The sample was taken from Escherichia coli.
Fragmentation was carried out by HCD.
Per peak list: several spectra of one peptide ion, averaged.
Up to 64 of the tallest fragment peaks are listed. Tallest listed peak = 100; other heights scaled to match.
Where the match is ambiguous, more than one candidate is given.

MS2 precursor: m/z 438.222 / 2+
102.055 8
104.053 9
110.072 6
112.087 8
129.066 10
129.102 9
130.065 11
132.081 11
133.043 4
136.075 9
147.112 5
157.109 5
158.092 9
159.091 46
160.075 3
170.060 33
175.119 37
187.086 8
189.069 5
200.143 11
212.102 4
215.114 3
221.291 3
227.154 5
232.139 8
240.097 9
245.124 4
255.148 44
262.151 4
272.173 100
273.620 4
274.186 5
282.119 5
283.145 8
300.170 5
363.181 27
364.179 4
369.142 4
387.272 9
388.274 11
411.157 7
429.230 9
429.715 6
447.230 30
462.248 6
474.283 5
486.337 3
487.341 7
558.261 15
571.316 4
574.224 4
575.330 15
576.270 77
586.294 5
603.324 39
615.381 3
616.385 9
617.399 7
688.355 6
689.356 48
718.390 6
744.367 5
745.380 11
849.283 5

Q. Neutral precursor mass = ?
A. 874.429 Da, found by subtracting 1.00728 from the m/z and multiplying the difference by 2.

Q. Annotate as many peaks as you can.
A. {"y(1)": 175.119, "y(2)": 262.151, "y(4)": 447.230, "y(5)": 576.270, "y(6)": 689.356, "b(2)": 300.170, "y(1)-H2O": 157.109, "y(1)-NH3": 158.092, "y(2)-NH3": 245.124, "y(4)-H2O 2+": 215.114, "y(5)-H2O": 558.261, "a(2)": 272.173, "imm. E": 102.055, "imm. R-NH3": 112.087, "imm. W": 159.091}

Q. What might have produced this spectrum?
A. WLEGQSR
Reliability: 0.99
Lower-ranked matches: none found

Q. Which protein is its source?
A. Uncharacterized protein YciY (yciY, A5A613), residues 24 to 30.